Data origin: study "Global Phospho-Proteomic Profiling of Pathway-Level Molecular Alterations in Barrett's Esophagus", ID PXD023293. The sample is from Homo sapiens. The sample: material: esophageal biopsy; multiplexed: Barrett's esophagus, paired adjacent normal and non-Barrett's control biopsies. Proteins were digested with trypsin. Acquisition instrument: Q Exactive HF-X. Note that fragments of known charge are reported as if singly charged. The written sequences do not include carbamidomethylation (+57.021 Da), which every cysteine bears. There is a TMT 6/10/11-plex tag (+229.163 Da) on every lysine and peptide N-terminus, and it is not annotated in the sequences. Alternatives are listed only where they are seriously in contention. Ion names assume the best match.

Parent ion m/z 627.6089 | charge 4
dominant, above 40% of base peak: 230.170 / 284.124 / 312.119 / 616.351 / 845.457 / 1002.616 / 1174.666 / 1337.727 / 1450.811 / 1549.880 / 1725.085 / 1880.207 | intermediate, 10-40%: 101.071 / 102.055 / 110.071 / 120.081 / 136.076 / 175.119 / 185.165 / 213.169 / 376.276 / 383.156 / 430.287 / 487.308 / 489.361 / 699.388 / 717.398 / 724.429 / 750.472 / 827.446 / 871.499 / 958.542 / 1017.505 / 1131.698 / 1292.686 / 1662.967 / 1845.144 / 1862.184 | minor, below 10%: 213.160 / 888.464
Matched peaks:
175.119,y1
1002.616,y6
1174.666,y8
1337.727,y9
1450.811,y10
1549.880,y11
1662.967,y12
430.287,b2
487.308,b3
616.351,b4
717.398,b5
845.457,b6
958.542,b7
699.388,b5-18
827.446,b6-18
185.165,internal-LV-28
213.160,internal-LV
101.071,imm Q
102.055,imm E
136.076,imm Y
230.170,tag ion
Peptide call: SLGETQLVLYGDVEELKR
Assignment confidence: 99%
Molecular formula: C106[13C]8H189N25[15N]2O35; Precursor error: +0.7 ppm; Matched intensity: 57%; Backbone bonds with an ion: 11 of 17; Protein match: Cytoskeleton-associated protein 4 (CKAP4, Q07065); Taxon: Homo sapiens